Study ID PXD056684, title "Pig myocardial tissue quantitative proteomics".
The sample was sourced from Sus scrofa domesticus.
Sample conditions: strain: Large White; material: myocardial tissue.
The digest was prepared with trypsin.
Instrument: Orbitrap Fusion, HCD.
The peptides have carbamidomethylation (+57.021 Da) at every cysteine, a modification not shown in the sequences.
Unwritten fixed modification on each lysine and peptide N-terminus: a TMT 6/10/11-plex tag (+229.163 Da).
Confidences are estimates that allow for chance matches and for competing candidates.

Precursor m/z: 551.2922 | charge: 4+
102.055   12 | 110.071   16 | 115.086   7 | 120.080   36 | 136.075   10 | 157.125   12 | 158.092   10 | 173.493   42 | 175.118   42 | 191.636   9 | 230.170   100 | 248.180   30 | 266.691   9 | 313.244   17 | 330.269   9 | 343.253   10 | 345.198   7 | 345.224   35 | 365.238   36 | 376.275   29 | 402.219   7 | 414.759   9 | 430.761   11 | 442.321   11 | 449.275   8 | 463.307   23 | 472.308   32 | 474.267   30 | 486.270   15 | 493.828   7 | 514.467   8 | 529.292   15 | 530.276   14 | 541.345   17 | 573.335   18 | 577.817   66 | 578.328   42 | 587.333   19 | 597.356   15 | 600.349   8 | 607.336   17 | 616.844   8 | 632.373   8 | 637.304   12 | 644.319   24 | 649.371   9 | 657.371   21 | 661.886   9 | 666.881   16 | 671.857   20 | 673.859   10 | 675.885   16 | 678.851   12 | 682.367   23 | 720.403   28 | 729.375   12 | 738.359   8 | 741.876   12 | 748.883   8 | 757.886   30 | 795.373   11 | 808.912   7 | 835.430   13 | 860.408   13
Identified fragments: 175.118 = y1 | 345.224 = y3 | 474.267 = y4 | 573.335 = y5 | 720.403 = y6 | 835.430 = y7 | 741.876 = b9²⁺ | 158.092 = y1-NH3 | 102.055 = imm E | 120.080 = imm F | 136.075 = imm Y | 230.170 = whole tag
Top candidate: NKDTGTYEDFVEGLR
Chance of being right: 90%
Other contenders: none
Precursor mass error: +1.2 ppm
Share of listed intensity explained: 29%
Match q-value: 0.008
Precursor neutral mass: 2201.140 Da